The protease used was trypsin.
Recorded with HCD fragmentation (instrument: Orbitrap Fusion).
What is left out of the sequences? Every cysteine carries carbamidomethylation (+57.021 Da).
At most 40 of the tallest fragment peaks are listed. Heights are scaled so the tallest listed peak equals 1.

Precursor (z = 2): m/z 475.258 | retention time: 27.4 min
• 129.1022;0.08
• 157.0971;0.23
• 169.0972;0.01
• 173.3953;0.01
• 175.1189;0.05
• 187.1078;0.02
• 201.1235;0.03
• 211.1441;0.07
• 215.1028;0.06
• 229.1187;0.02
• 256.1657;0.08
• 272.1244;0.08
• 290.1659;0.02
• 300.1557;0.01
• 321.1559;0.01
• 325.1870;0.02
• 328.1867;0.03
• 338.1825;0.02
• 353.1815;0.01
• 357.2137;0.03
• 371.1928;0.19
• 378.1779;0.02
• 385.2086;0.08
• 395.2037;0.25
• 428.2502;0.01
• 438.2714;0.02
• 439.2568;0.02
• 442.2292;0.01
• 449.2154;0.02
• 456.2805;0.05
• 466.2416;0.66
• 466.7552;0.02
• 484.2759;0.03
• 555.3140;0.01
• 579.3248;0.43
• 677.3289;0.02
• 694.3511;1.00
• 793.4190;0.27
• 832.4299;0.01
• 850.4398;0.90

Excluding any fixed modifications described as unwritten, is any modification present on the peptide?
No, nothing to report.

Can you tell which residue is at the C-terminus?
Arginine, symbol R.

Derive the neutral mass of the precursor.
From (m/z − 1.00728) × 2 we get 948.501 Da.

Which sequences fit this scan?
VGVDIAGYR
P(correct): 99%
Close rivals: none

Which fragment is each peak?
y1 175.12
y2 338.18
y3 395.20
y4 466.24
y5 579.32
y5++ 290.17
y6 694.35
y7 793.42
y8 850.44
b2 157.10
b3 256.17
b4 371.19
b5 484.28
b6 555.31
y2-NH3 321.16
y3-NH3 378.18
y4-NH3 449.22
y6-NH3 677.33
y8-H2O 832.43
b4-H2O 353.18
a2 129.10
a5 456.28
int(VD-CO) 187.11
int(DI-CO) 201.12
int(VD) 215.10
int(DI) 229.12
int(GVD) 272.12
int(DIA) 300.16
int(VDI) 328.19
int(GVDI) 385.21

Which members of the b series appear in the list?
b2, b3, b4, b5 and b6.

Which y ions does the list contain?
y1, y2, y3, y4, y5, y6, y7 and y8.

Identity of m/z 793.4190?
For m/z 793.4190, the assignment is y7: the last 7 residues (VDIAGYR), charge 1+.